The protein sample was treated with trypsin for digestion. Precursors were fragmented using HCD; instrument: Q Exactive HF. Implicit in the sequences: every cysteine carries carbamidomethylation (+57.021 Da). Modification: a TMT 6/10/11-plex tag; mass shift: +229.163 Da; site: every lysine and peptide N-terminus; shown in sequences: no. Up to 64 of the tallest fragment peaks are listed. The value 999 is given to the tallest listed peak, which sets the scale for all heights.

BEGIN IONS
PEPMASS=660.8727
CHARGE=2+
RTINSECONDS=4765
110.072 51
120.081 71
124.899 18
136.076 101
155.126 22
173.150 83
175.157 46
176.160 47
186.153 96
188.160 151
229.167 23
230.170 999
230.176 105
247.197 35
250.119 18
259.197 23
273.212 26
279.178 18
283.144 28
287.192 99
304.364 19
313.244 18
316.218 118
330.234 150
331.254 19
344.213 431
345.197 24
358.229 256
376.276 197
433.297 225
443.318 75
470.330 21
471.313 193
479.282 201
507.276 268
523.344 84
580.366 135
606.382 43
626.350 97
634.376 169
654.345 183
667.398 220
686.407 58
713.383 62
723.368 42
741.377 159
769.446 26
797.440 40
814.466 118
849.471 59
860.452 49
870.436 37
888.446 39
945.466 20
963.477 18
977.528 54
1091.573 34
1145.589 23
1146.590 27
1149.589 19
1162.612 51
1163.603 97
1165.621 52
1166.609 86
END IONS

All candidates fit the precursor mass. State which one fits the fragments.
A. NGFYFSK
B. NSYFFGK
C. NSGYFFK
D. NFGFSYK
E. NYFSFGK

Answer E: NYFSFGK.

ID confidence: 99%
Ion assignments: imm F at 120.081; imm Y at 136.076; tag ion at 230.170; a1 at 316.218; b1 at 344.213; y1 at 376.276; y2 at 433.297; a2 at 479.282; b2 at 507.276; y3 at 580.366; a3 at 626.350; b3 at 654.345; y4 at 667.398; a4 at 713.383; b4-H2O at 723.368; b4 at 741.377; y5-NH3 at 797.440; y5 at 814.466; a5 at 860.452; b5-H2O at 870.436; b5 at 888.446; b6 at 945.466; y6 at 977.528
Another precursor seems to contribute: GAIYYFK, 2+, precursor 660.39. Ions: b2 at 358.229; b3 at 471.313; y2 at 523.344; b4 at 634.376; y3 at 686.407; y4 at 849.471